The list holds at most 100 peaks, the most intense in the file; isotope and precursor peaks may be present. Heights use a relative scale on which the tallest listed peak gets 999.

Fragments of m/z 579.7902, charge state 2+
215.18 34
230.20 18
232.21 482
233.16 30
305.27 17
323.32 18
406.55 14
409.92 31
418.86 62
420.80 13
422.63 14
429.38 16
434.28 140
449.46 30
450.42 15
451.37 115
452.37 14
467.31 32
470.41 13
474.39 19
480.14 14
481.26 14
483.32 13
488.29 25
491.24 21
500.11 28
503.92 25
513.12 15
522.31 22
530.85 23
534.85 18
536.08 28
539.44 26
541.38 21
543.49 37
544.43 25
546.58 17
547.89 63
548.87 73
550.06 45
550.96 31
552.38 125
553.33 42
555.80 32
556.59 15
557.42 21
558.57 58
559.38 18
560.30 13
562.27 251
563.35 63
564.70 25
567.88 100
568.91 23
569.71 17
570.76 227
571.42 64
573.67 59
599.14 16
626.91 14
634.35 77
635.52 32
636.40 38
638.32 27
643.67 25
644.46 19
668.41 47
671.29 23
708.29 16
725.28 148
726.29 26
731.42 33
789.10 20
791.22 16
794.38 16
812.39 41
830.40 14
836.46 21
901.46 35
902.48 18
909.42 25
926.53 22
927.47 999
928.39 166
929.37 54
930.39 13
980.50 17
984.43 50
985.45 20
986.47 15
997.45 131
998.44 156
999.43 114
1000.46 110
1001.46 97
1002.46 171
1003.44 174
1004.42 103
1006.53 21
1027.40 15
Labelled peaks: 232.21 y2, 491.24 y5, 668.41 b3, 812.39 b5, 927.47 b6, 984.43 b7, 215.18 y2-NH3, 909.42 b6-H2O, 434.28 b1 or y4, 725.28 y7 or b4, 570.76 precursor-H2O++, 928.39 b6 13C, 985.45 b7 13C
Proposed peptide: (tmtpro)-EFSGSDGR, high
Elemental formula: C42[13C]7H76N12[15N]2O18; Error: +1.8 ppm; Intensity explained: 40%; Bond coverage: 4 of 7; Source protein: SNW domain-containing protein 1 (Snw1, D4A8G7); Position in protein: 535-542; Neutral mass: 1157.566 Da

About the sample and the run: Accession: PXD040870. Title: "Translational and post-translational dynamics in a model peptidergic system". Taxonomy: Rattus norvegicus. Recorded for this sample: strain: Sprague Dawley; material: supraoptic nucleus (neuronal cell bodies); group: treatments mixed within TMT plex: control and 48 h water deprivation; fraction: 12. Digestion of the proteins employed trypsin. Instrument: Orbitrap Fusion Lumos; fragmentation: CID. Low-resolution MS/MS; allow 0.5 m/z on fragment masses.